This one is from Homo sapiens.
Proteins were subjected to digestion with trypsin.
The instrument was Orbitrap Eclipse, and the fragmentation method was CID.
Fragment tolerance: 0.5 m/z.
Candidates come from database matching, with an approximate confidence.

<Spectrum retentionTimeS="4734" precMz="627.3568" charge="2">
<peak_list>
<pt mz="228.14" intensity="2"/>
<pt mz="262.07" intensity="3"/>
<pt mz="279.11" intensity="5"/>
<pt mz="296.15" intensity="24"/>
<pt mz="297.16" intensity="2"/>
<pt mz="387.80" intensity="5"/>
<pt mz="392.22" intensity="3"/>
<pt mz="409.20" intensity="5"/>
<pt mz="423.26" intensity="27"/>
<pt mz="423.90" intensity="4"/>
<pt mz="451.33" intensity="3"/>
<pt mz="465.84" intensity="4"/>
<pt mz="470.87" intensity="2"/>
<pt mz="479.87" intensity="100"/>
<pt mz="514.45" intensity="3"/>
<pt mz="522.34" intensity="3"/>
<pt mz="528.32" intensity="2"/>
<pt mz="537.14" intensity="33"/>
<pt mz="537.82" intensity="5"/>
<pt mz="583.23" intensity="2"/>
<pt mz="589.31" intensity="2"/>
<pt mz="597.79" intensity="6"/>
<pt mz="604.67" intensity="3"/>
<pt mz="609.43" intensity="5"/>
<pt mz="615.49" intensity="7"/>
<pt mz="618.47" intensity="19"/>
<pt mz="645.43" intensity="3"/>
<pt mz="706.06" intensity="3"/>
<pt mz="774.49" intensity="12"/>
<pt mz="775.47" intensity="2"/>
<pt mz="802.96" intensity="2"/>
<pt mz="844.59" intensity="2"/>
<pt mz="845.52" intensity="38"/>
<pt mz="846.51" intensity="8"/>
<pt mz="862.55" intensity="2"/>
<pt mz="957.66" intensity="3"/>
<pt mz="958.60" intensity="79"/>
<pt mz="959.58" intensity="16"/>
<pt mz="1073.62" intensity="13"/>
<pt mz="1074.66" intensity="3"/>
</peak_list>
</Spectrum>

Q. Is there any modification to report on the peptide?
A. Yes, the peptide is modified: a TMTpro tag on the N-terminus.

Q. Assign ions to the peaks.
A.
296.15,y2 +NY
409.20,y3 +I
609.43,y5 +EA
645.43,b3 +(tmtpro)-LNL
774.49,b4 +E
845.52,b5 +A
958.60,b6 +I
279.11,y2-NH3
392.22,y3-NH3
514.45,b2-H2O
618.47,parent-H2O²⁺
775.47,b4 M+1
846.51,b5 M+1
959.58,b6 M+1

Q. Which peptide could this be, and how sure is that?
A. (tmtpro)-LNLEAINY, probability 99%

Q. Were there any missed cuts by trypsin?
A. None were missed.